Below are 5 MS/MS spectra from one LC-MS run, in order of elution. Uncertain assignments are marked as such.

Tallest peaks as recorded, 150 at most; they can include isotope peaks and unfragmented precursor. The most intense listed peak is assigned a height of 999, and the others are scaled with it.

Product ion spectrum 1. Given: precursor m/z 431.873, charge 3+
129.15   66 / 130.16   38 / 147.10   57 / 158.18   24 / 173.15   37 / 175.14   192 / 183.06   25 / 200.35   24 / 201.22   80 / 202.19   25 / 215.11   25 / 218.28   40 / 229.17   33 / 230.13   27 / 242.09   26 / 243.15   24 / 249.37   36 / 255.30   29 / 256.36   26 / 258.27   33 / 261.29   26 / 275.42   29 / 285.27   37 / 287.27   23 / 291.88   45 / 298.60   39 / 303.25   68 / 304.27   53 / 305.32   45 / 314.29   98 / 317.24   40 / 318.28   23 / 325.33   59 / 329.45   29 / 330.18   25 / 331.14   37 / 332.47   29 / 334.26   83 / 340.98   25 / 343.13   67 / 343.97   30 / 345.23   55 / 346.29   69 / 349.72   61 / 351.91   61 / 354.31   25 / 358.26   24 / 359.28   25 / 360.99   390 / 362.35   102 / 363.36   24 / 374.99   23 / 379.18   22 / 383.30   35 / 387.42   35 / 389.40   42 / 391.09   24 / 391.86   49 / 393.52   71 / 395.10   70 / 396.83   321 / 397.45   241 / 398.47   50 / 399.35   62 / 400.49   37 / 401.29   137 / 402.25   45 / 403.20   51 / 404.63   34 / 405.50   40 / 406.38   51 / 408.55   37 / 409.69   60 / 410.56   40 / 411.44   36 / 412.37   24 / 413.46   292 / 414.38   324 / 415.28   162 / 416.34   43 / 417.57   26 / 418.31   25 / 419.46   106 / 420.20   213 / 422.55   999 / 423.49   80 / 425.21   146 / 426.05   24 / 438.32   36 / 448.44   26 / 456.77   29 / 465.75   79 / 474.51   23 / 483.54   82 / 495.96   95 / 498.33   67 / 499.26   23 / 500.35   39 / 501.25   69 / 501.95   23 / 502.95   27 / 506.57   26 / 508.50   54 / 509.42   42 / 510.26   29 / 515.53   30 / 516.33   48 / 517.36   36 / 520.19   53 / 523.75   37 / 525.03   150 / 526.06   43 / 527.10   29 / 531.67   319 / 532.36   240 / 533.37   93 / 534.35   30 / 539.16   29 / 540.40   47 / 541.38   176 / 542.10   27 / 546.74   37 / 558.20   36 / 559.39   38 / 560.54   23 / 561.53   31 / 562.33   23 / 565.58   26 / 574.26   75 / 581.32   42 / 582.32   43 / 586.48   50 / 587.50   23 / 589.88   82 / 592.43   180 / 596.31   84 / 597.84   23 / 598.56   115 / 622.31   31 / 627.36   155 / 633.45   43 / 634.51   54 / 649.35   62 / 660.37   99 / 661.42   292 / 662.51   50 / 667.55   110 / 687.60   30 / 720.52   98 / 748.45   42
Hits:
#1 REDPEASYAQK | 99%
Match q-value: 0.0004; Neutral mass: 1292.597 Da; Order taken from the database: R1-D3, S7-Y8, A9-K11
Fragment matches:
201.22 → b3++
314.29 → b5++
334.26 → y6++
346.29 → y3
401.29 → b3
402.25 → b3 isotope
495.96 → y9-H2O++
498.33 → b4
499.26 → b4 isotope
596.31 → y5
627.36 → b5
667.55 → y6

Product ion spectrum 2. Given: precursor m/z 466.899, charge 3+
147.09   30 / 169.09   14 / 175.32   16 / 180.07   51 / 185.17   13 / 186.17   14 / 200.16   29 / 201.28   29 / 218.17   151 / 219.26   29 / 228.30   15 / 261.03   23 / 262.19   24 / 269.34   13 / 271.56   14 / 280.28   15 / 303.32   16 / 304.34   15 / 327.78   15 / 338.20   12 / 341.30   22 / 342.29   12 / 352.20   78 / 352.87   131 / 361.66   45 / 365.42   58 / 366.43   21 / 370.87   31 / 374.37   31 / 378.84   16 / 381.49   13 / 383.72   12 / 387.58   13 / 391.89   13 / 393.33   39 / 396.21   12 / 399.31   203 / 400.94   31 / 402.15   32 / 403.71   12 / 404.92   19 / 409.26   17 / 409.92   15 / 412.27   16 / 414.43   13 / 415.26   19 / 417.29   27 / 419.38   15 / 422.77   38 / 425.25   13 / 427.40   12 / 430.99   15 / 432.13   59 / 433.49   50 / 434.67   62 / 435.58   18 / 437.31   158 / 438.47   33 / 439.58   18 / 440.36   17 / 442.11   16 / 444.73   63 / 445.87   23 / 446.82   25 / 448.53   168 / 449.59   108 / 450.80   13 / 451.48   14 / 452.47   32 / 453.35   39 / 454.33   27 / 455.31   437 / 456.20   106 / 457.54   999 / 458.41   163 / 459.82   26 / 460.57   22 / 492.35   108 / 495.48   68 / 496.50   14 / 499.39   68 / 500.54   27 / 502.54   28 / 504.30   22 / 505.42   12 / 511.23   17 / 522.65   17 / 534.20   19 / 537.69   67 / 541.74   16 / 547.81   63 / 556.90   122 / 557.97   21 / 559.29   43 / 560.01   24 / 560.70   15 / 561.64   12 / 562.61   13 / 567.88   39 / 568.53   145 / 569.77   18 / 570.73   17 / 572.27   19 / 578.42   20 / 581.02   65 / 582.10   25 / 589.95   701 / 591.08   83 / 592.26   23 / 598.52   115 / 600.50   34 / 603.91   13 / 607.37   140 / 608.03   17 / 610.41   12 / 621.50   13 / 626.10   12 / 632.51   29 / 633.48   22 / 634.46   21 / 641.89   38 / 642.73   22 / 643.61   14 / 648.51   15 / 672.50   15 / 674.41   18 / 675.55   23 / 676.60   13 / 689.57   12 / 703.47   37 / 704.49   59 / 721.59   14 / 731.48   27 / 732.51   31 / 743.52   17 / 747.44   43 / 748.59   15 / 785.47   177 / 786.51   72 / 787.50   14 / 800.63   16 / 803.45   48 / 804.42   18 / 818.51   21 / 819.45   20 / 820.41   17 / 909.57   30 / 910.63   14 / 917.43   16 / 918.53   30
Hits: no confident match
Neutral mass: 1397.675 Da

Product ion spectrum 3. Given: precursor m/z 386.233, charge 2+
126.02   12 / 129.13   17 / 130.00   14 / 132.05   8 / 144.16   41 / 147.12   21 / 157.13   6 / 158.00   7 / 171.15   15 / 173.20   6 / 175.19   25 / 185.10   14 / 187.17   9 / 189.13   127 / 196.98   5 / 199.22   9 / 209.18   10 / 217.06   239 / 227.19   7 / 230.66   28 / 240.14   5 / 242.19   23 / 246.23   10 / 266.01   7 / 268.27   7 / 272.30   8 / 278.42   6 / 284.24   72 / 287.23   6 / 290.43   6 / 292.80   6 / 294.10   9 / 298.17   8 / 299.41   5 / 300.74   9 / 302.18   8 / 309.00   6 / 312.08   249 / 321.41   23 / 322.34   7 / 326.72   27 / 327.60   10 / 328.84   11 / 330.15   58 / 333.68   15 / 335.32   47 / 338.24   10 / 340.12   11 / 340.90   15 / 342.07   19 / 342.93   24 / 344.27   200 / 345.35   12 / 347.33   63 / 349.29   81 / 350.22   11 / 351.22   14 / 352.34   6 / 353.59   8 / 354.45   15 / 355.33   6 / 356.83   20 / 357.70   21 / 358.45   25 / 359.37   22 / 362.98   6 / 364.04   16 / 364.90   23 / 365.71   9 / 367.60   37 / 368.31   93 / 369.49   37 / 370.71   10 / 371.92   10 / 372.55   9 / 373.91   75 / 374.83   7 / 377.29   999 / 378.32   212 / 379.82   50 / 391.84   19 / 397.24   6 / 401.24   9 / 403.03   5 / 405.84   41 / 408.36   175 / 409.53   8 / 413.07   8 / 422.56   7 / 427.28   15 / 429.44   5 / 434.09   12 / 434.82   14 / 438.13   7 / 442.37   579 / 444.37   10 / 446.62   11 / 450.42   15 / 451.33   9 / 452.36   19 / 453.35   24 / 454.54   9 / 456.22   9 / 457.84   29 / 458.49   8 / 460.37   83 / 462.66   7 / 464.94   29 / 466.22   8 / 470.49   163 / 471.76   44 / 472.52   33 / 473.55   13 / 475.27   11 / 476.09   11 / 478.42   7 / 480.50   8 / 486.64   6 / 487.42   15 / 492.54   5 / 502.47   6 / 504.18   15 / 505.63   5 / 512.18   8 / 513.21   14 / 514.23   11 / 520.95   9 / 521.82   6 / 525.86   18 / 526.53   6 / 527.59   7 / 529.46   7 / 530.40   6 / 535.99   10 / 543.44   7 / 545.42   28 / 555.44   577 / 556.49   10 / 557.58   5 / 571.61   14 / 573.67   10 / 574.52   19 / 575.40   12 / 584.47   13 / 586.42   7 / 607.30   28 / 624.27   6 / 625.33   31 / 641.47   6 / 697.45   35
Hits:
#1 DTIPVVK | 85%
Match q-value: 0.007; Neutral mass: 770.451 Da; Order taken from the database: D1-T2, P4-V6
Fragment matches:
147.12 → y1
189.13 → a2
217.06 → b2
312.08 → b3-H2O
330.15 → b3
377.29 → prec-H2O++
442.37 → y4
555.44 → y5
556.49 → y5 isotope
607.30 → b6-H2O
625.33 → b6

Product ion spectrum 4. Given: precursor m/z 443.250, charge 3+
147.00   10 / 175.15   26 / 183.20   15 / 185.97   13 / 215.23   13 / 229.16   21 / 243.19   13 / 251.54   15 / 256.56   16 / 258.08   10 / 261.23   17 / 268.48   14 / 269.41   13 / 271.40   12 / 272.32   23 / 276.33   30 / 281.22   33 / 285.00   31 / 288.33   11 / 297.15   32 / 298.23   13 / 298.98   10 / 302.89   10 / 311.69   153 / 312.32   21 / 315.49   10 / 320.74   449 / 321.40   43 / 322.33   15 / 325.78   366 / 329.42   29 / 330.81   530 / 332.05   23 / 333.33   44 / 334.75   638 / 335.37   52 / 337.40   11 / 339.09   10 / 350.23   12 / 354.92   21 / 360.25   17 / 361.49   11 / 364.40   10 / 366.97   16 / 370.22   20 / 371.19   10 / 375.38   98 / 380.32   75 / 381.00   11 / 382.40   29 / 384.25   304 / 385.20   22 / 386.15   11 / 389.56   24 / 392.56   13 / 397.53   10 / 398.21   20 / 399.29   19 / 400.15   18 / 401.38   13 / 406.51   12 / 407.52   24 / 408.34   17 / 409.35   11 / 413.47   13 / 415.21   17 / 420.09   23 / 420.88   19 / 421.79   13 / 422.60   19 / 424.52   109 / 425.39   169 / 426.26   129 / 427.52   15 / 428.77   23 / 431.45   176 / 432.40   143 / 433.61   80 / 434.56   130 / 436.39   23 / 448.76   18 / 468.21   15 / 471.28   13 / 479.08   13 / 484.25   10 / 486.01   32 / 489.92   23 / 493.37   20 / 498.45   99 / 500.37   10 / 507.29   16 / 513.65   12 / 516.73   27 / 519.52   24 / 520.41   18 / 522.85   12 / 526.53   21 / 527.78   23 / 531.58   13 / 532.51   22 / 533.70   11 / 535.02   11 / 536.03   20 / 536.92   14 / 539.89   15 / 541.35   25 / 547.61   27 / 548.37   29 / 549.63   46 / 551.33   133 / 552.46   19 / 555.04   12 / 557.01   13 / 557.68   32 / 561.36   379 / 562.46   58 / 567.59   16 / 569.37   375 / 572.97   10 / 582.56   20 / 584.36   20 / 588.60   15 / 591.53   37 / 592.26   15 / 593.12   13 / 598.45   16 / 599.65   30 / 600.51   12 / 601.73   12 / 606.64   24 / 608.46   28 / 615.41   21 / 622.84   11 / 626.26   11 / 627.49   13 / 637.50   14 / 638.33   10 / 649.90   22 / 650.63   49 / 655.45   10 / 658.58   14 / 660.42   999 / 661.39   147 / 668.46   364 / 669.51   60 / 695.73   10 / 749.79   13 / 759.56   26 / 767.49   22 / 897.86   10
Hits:
#1 VRPDTVVEVWK | 99%
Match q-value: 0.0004; Neutral mass: 1326.728 Da; Order taken from the database: V1-T5, E8-V9, W10-K11
Fragment matches:
325.78 → b6-H2O++
330.81 → y5++
333.33 → y2
334.75 → b6++
375.38 → b7-H2O++
380.32 → y6++
384.25 → b7++
498.45 → b9++
551.33 → b5-H2O
552.46 → b5-H2O isotope
561.36 → y4
562.46 → y4 isotope
569.37 → b5
660.42 → y5
661.39 → y5 isotope
668.46 → b6
669.51 → b6 isotope
759.56 → y6
767.49 → b7

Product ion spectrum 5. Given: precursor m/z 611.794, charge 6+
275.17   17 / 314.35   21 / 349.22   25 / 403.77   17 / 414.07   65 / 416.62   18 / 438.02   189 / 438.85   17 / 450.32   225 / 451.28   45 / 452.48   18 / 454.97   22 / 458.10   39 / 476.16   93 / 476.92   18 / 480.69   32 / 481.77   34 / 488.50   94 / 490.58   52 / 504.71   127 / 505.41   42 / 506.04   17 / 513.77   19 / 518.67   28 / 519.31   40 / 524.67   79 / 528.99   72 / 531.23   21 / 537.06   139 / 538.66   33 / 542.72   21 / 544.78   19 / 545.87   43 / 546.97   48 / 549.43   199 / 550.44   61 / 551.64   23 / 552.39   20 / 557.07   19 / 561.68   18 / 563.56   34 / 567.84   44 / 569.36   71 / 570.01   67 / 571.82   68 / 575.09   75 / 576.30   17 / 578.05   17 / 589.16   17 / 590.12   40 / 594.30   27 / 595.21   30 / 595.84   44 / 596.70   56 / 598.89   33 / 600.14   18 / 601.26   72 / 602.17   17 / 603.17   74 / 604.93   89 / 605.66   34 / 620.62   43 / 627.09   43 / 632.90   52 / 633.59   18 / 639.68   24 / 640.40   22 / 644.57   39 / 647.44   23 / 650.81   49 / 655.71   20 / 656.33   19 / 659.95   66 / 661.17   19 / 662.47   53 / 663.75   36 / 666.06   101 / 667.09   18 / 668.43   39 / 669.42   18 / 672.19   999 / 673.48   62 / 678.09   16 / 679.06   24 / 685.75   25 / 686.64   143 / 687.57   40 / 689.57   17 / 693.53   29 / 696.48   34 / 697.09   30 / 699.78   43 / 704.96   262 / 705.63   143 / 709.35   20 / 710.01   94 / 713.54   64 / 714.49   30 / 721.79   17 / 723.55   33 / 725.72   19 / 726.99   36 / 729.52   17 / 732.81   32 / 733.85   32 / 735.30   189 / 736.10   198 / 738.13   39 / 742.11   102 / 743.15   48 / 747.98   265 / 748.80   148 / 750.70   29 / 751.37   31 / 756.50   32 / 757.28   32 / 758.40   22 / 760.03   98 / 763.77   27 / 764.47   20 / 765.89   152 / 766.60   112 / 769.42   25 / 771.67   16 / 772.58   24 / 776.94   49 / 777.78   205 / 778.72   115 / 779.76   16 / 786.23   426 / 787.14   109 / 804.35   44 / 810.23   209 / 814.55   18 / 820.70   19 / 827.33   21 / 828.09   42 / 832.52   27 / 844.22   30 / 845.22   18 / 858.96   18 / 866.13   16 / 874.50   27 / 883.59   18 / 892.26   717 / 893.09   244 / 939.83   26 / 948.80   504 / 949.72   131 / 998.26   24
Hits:
#1 FAKEENLFLM(ox)ADEVYQHNVYAEGSAFHSFKK | 95%
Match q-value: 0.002; Neutral mass: 3664.720 Da; Order taken from the database: F1-E4, E5-L7, F8-A11, V14-N18, A21-E22, G23-K31
Fragment matches:
476.16 → b4
504.71 → y9++
604.93 → y11++
686.64 → y12++
736.10 → y13++
747.98 → y19+++
765.89 → b19+++
777.78 → b13++
786.23 → y20+++
832.52 → b7

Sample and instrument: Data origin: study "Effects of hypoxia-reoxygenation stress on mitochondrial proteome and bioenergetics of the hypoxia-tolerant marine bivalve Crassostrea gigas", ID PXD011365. In terms of species, the sample is from Magallana gigas. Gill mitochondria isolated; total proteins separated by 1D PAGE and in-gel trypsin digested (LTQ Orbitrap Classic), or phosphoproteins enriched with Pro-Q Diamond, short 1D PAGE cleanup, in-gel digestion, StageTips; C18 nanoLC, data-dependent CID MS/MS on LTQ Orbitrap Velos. The sample: material: gill mitochondria. Proteins were cut into peptides with trypsin. Fragmentation used: CID. MS2 resolution: low (0.5 m/z tolerance).